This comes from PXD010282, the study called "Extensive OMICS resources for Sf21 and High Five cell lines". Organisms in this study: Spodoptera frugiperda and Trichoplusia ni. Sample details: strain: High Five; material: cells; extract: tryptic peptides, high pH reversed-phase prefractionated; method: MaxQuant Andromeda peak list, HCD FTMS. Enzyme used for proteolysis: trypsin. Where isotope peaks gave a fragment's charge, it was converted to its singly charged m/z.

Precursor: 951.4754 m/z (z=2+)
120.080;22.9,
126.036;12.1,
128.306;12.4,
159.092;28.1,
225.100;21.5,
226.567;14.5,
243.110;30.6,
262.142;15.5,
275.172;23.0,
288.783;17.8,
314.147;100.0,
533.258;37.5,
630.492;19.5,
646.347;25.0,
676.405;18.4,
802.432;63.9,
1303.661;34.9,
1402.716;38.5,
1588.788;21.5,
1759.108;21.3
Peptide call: QNAWVEMLQGVLEEQK [99%]
Mods: none
Matched intensity: 63%
Protein: Cell growth-regulating nucleolar protein (LOC113495297, A0A7E5VN62)
Location: 76-91
Order not shown by the fragments: Q1-N2, W4-V5, E6-Q9, G10-V11, Q15-K16
Peak labels: y2 275.172 | y4 533.258 | y5 646.347 | y7 802.432 | y11 1303.661 | b2 243.110 | b3 314.147 | b2-H2O 225.100 | imm. W 159.092